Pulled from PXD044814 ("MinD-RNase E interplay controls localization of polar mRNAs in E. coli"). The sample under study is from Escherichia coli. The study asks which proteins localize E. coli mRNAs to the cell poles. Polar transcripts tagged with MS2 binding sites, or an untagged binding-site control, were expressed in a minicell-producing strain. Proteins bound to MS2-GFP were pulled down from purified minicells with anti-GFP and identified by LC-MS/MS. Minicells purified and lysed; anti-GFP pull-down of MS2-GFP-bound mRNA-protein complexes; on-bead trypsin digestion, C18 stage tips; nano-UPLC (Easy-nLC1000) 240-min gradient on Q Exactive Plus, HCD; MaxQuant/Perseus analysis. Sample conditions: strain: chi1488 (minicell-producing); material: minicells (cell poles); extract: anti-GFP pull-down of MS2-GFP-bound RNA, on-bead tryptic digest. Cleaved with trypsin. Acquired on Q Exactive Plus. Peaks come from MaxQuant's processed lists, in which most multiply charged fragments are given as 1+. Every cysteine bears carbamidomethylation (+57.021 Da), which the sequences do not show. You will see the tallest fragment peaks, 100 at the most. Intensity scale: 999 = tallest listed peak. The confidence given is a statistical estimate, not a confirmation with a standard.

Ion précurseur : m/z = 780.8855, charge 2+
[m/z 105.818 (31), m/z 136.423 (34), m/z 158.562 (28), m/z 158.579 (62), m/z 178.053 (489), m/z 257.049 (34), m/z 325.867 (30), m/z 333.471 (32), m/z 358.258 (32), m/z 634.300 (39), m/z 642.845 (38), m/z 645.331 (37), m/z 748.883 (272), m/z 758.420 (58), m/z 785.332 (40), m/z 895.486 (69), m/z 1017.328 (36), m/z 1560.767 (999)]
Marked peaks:
645.331,y5+
758.420,y6+
895.486,y7+
642.845,y10++
785.332,b6-H2O+
748.883,precursor-CH4SO++
1560.767,precursor+
Candidate peptides:
1. M(ox)ENFKHLPEPFR - very likely
Formula: C71H105N19O19S | Error: +0.6 ppm | Explained intensity: 64% | Protein: Tryptophanase (tnaA, Q8XB34) | Taxon: Escherichia coli | Neutral mass: 1559.756 Da | Stretches of unproven order: M1-E2, N3-K5, P8-R12